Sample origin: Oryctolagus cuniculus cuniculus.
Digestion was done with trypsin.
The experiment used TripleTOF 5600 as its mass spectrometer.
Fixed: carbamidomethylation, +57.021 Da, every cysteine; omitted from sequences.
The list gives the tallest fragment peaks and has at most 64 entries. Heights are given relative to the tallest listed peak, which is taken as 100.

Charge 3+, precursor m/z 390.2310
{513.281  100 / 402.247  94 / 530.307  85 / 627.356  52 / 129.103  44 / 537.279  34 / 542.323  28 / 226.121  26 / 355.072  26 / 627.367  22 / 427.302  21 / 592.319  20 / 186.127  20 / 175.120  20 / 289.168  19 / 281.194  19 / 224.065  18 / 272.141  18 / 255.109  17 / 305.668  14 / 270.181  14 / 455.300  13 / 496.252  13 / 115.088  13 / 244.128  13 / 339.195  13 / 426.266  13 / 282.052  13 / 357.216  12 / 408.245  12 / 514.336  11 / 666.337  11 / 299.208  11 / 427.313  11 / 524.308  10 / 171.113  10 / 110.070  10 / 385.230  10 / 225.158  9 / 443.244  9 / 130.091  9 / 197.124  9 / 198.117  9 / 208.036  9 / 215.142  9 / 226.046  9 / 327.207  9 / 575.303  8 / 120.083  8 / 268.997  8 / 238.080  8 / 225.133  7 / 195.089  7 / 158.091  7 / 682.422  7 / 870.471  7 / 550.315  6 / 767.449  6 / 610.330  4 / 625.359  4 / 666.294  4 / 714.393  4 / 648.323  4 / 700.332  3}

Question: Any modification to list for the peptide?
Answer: No reportable modification.

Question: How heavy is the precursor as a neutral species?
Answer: 1167.671 Da, i.e. (m/z − 1.00728) × 3.

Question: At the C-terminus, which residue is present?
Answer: Arginine, i.e. R.

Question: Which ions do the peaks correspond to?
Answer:
175.120  y(1) +R
402.247  y(3) +LN
530.307  y(4) +Q
627.356  y(5) +P
714.393  y(6) +S
870.471  y(8) +GV
186.127  b(2) +GK
299.208  b(3) +I
455.300  b(5) +GV
767.449  b(8) +SPQ
158.091  y(1)-17
513.281  y(4)-17
610.330  y(5)-17
305.668  y(5)-17^2
281.194  b(3)-18
427.302  a(5)
171.113  int IG
226.121  int PQ
244.128  int GVS
270.181  int IGV
357.216  int IGVS

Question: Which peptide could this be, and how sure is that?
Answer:
1. GKIGVSPQLNR, probability 99%

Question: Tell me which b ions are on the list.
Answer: b2, b3, b5 and b8.

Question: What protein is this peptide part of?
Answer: Peptidase M60 domain-containing protein (A0A5F9CFD8), residues 299 to 309; the same sequence is also encoded elsewhere (other genes: 2).

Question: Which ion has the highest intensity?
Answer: The ion y(4)-17 gives the peak at m/z 513.281; it corresponds to the last 4 residues (QLNR), charge 1+ after loss of ammonia.

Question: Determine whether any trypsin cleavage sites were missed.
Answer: Missed cleavages: 1; C-terminal to K2.